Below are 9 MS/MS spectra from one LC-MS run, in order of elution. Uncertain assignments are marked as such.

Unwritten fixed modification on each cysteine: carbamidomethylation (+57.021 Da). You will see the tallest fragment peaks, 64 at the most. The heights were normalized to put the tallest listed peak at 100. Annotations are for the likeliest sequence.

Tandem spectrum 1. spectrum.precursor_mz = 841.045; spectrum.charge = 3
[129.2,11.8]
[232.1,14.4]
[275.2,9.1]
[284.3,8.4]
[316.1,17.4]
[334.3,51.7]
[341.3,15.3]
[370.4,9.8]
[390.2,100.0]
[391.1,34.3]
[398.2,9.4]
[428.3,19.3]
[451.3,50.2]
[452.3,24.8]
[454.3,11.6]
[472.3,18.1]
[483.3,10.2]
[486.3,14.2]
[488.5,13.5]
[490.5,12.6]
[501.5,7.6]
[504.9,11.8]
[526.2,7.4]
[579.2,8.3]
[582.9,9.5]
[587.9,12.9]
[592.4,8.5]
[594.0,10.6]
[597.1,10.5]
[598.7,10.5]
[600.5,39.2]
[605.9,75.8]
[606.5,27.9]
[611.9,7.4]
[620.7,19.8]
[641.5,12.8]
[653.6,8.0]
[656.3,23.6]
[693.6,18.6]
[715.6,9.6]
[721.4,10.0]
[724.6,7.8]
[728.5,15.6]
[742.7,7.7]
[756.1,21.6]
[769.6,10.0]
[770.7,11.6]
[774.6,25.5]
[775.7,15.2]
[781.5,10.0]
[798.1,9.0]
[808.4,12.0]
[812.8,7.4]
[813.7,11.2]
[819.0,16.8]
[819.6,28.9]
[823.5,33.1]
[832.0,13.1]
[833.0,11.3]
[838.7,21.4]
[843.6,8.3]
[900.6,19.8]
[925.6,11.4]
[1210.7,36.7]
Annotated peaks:
- y3, 275.2
- y5, 490.5
- y6, 653.6
- y7, 724.6
- y8, 781.5
- y9, 838.7
- y10, 925.6
- y13, 1210.7
- y13++, 605.9
- y14++, 641.5
- b3, 316.1
- b4, 472.3
- b5, 600.5
- b6, 715.6
- b8, 843.6
- b9, 900.6
- b12++, 592.4
- b14++, 656.3
- b4-H2O, 454.3
- b7-NH3, 769.6
- b13-H2O++, 611.9
Top candidate: ADERQDAGGPAN[+0.9840]GAPSTSGGAYSQGAK
Estimated probability: 0.90
Alternatives: nothing close
Intensity explained: 32%

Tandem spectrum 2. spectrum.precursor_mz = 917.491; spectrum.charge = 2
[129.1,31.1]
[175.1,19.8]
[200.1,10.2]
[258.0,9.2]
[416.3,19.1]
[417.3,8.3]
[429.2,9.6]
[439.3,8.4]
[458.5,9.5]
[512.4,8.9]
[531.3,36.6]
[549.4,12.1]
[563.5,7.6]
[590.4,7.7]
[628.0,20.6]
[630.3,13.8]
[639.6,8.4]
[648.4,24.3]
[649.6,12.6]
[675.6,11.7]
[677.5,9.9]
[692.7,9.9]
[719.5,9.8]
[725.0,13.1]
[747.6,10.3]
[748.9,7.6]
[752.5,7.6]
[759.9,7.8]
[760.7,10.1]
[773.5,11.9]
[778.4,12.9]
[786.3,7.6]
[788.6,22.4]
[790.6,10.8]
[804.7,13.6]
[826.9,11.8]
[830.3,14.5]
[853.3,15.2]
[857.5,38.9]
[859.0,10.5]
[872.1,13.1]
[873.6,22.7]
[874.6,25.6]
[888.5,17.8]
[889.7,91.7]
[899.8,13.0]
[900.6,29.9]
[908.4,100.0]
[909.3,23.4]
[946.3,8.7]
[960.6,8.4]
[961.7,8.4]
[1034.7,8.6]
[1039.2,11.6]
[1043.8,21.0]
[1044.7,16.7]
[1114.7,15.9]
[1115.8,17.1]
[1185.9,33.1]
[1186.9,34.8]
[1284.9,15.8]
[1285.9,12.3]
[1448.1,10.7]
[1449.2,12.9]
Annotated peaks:
- y1, 175.1
- y3, 416.3
- y4, 531.3
- y7, 873.6
- y9, 1043.8
- y10, 1114.7
- y11, 1185.9
- y12, 1284.9
- y14++, 788.6
- b3, 258.0
- b5, 549.4
- b6, 648.4
- b7, 719.5
- b8, 790.6
- b10, 960.6
- b6-H2O, 630.3
- b8-NH3, 773.5
- b9-NH3 or b16++, 830.3
- precursor-H2O++, 908.4
- b6 M+1, 649.6
- y9 M+1, 1044.7
- y12 M+1, 1285.9
Top candidate: EGAKYVAAGINPMDLKR via the M+1 peak
Estimated probability: 0.99
Alternatives: nothing close
Intensity explained: 41%

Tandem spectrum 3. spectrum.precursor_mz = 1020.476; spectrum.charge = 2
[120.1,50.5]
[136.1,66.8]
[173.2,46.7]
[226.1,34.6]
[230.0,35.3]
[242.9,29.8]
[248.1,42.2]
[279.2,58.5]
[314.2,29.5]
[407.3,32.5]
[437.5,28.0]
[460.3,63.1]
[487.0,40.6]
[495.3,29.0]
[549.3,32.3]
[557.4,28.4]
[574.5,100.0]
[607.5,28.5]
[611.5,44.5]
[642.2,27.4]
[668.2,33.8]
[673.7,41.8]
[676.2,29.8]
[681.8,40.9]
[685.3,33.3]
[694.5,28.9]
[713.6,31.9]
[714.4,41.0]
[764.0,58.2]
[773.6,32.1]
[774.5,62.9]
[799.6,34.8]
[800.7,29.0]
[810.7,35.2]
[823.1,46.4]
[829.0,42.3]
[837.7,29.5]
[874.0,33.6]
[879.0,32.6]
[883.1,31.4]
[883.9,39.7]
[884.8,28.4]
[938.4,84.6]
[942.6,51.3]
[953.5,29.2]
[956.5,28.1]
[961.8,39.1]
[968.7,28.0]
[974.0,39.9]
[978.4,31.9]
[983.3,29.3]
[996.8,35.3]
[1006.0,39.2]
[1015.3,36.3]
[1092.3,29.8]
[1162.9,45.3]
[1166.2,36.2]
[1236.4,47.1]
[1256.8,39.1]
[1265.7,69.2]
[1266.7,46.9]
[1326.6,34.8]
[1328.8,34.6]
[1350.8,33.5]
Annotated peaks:
- y3, 248.1
- y6, 549.3
- y8, 774.5
- y13, 1326.6
- y15++, 764.0
- b2, 279.2
- b6, 713.6
- b11, 1265.7
- b4-H2O, 495.3
- imm(F), 120.1
- b11 M+1, 1266.7
Top candidate: YDFSAEAPRVEPQATETAG via the M+1 peak
Estimated probability: 0.85
Alternatives: nothing close
Intensity explained: 20%

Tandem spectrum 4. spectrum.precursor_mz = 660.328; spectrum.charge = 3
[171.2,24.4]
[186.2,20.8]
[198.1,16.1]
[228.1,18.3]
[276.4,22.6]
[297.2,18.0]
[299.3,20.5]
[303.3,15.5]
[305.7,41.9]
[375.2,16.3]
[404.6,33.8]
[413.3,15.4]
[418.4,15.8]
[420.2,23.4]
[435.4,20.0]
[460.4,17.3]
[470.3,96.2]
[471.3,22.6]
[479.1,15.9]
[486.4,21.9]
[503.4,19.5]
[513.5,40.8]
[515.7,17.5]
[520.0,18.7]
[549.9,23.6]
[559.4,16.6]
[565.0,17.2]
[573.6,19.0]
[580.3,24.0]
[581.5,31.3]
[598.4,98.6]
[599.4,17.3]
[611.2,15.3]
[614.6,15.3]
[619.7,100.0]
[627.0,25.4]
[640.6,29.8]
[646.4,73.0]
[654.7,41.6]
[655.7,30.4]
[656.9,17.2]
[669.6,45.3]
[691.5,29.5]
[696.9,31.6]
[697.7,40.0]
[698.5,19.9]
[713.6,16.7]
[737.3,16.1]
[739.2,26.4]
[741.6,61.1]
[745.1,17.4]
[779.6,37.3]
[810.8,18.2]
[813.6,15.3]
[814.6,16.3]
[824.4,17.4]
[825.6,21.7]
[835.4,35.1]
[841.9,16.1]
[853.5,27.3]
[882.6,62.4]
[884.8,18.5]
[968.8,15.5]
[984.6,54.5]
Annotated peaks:
- y2, 276.4
- y3, 413.3
- y4, 470.3
- y5, 598.4
- y6, 697.7
- y7, 825.6
- y8, 882.6
- y14++, 745.1
- y15++, 813.6
- y16++, 841.9
- b2, 198.1
- b3, 297.2
- b9, 853.5
- b10, 984.6
- b14++, 691.5
- b9-H2O++, 418.4
- precursor-H2O+++, 654.7
- y4 M+1, 471.3
- y5 M+1, 599.4
- y6 M+1, 698.5
Top candidate: [+43.0058]-GPVGHGFASMLGQVQGHTR
Estimated probability: 0.80
Alternatives: nothing close

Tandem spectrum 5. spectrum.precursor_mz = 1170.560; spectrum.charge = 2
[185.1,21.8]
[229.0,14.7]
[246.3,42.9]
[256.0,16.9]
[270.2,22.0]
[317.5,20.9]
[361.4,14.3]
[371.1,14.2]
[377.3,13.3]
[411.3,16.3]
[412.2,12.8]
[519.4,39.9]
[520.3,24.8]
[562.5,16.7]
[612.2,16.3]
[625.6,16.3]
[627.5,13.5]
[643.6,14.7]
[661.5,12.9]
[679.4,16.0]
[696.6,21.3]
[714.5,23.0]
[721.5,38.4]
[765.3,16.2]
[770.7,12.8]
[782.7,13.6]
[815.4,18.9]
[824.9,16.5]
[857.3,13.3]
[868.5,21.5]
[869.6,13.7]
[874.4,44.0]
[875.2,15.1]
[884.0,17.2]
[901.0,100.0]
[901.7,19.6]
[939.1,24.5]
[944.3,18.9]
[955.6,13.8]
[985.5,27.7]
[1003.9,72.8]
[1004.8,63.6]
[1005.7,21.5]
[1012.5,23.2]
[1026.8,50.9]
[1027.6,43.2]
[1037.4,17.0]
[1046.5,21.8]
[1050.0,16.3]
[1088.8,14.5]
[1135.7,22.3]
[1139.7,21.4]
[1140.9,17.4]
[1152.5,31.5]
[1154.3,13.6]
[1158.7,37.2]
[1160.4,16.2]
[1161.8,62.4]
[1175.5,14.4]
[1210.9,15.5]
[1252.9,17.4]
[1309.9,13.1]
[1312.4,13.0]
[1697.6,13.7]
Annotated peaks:
- y2, 246.3
- y3, 361.4
- y5, 519.4
- y7, 721.5
- y8, 868.5
- y11, 1139.7
- y13, 1309.9
- b7, 643.6
- b8, 714.5
- y8 M+1, 869.6
Top candidate: SPATTNAASTQGLLSAFSDGTDAR via the M+1 peak
Estimated probability: 0.98
Alternatives: nothing close
Intensity explained: 16%

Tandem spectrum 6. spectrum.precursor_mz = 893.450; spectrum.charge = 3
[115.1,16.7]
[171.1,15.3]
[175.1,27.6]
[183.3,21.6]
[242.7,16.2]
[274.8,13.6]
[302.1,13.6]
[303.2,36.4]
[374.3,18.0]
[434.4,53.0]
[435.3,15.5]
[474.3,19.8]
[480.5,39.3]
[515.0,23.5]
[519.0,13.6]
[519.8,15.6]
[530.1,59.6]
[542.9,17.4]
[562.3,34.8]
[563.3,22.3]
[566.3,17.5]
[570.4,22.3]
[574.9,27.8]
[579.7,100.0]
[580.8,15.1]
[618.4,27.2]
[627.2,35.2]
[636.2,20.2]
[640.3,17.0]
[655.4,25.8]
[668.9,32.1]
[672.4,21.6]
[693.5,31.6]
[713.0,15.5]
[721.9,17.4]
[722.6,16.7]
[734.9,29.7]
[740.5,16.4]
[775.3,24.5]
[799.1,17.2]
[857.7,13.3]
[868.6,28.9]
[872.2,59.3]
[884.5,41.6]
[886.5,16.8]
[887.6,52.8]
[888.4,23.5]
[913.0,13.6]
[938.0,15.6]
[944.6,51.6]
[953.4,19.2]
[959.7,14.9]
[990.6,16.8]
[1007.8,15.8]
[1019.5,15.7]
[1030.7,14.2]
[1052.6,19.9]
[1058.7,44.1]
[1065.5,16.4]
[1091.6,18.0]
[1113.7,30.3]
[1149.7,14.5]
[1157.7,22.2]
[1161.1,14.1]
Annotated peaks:
- y1, 175.1
- y2, 303.2
- y3, 434.4
- y4, 562.3
- y7, 887.6
- y9, 1091.6
- y10++, 574.9
- y11++, 618.4
- y12++, 668.9
- b4, 474.3
- b9, 959.7
- b9++, 480.5
- b10++, 530.1
- b11, 1157.7
- b11++, 579.7
- b12++, 636.2
- b14++, 721.9
- b12-H2O++, 627.2
- b14-H2O++, 713.0
- b22-H2O++, 1113.7
- a10, 1030.7
- b5-NH3 or b11-H2O++, 570.4
- y8 or b19++, 944.6
- b10 or b21++, 1058.7
- y3 M+1, 435.3
Top candidate: TTDRLVDSAVVLATSGM[+15.9949]GPDLQMQR via the M+1 peak
Estimated probability: 0.99
Alternatives: nothing close
Intensity explained: 51%; Protein match: Chaperone protein HtpG (htpG, A9W1H7); Location: 520-544; Organism: Methylorubrum extorquens

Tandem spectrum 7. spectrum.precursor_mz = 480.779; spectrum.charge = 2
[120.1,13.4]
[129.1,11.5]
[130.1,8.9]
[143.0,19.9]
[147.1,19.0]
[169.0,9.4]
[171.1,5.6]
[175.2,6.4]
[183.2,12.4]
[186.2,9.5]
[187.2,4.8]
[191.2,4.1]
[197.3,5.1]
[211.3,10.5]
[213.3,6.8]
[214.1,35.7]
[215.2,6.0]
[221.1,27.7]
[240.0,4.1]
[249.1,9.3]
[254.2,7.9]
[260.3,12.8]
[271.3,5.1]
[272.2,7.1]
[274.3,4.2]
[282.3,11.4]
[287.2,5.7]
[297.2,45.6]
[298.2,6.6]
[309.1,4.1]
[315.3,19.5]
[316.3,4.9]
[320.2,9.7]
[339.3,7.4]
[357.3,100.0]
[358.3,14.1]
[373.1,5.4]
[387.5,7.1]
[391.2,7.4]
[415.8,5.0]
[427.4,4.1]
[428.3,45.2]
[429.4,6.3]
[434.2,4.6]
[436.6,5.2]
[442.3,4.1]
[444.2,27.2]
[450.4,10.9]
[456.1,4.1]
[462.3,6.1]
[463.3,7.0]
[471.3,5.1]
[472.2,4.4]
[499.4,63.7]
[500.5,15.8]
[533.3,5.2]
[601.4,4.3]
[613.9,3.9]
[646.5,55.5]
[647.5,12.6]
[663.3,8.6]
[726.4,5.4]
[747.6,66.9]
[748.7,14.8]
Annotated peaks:
- y1, 147.1
- y2, 260.3
- y3, 357.3
- y4, 428.3
- y5, 499.4
- y6, 646.5
- y7, 747.6
- b2, 214.1
- b3, 315.3
- b4, 462.3
- b5, 533.3
- y1-H2O, 129.1
- y3-H2O, 339.3
- b3-H2O, 297.2
- b4-H2O, 444.2
- a2, 186.2
- a3, 287.2
- imm(F), 120.1
- y3 M+1, 358.3
- y4 M+1, 429.4
- y5 M+1, 500.5
- y6 M+1, 647.5
- y7 M+1, 748.7
Top candidate: [+43.0058]-GITFAAPLK
Estimated probability: 0.85
Alternatives: nothing close
Intensity explained: 67%; Protein match: DNA-directed RNA polymerase subunit beta (rpoB, A9W8N8); Location: 93-101; Organism: Methylorubrum extorquens

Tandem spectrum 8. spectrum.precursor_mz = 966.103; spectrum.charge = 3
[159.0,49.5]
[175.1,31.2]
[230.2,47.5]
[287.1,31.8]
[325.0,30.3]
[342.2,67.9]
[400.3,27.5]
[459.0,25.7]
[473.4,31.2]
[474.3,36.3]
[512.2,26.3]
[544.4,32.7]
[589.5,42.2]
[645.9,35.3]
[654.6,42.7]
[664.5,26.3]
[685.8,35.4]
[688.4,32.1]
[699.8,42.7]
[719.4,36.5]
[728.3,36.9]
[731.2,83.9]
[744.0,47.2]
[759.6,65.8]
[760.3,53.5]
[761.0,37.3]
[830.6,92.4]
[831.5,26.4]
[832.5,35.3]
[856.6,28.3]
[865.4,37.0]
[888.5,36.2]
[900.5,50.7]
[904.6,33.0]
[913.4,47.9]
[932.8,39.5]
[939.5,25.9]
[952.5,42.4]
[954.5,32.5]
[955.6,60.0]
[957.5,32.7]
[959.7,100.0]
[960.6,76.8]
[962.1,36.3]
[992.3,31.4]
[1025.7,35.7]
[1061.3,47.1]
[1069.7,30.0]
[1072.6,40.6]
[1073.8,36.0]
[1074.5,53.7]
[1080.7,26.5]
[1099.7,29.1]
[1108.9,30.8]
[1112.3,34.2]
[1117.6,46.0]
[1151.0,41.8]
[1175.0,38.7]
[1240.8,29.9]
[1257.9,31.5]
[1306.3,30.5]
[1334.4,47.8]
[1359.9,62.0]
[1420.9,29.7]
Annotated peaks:
- y1, 175.1
- y3, 474.3
- y4, 589.5
- y5, 688.4
- y6, 759.6
- y7, 830.6
- y8, 959.7
- y9, 1072.6
- y12, 1359.9
- y13++, 731.2
- y21++, 1175.0
- y24++, 1334.4
- y26+++, 932.8
- b3, 230.2
- b7, 664.5
- b9, 952.5
- b11, 1080.7
- b13++, 654.6
- b21++, 1069.7
- b5-H2O, 400.3
- y7 M+1, 831.5
- y8 M+1, 960.6
Top candidate: TGAGMMDCKGALNETN[+0.9840]GDLEAAVDWLR
Estimated probability: 0.60
Alternatives: TGAGMMDCKGALN[+0.9840]ETNGDLEAAVDWLR, probability 0.25
These differ only in where the modification sits.
Protein match: Elongation factor Ts (tsf, A9W4G4); Location: 16-42; Organism: Methylorubrum extorquens

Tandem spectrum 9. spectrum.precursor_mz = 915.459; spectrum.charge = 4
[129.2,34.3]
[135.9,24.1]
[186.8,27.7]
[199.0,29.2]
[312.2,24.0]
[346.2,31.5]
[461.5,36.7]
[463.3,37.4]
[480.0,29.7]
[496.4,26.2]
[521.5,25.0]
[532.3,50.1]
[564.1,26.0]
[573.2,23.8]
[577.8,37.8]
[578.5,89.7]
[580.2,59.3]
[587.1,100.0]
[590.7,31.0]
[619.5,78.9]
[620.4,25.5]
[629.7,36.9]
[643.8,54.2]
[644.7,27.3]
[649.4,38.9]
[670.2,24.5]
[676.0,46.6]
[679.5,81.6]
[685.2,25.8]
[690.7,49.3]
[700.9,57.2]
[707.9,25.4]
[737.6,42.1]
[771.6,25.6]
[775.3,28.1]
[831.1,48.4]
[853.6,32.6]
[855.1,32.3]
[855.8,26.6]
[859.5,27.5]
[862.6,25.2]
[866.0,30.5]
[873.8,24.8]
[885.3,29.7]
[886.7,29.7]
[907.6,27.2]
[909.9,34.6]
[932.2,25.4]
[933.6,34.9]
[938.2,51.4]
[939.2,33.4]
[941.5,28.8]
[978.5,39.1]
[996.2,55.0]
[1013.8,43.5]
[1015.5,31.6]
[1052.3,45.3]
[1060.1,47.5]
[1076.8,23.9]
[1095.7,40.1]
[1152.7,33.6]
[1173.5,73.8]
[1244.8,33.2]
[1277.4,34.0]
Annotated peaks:
- y4, 346.2
- y5, 461.5
- y6, 532.3
- y7, 619.5
- y8, 690.7
- y9, 853.6
- y17++, 831.1
- y18++, 859.5
- y21++, 996.2
- y22++, 1060.1
- y23++, 1095.7
- b4, 463.3
- b10++, 480.0
- b12++, 587.1
- b13++, 643.8
- b28+++, 907.6
- y14++ or b14-H2O++, 670.2
- y7 M+1, 620.4
Top candidate: GEYLKGGGVPTLIAIAQDASGNAHDLGLSYASAN[+0.9840]GGGR
Estimated probability: 0.98
Alternatives: nothing close
Intensity explained: 32%; Protein match: Ketol-acid reductoisomerase (NADP(+)) (ilvC, A9VZF3); Location: 139-176; Organism: Methylorubrum extorquens

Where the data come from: Sample organism: Methylorubrum extorquens PA1. The study examines how rare-earth elements such as La3+ regulate methanol dehydrogenases and other proteins in the phyllosphere bacterium Methylobacterium extorquens PA1. Proteomes of bacteria recovered from Arabidopsis thaliana leaves (in planta) were compared with those of bacteria grown on plates, and La3+-regulated proteins were identified in defined media. Sample details: strain: PA1; material: bacterial cells. The protease used was trypsin. How were the spectra acquired? On Orbitrap Fusion, using HCD. Fragments were measured at unit resolution, so match them within 0.5 m/z.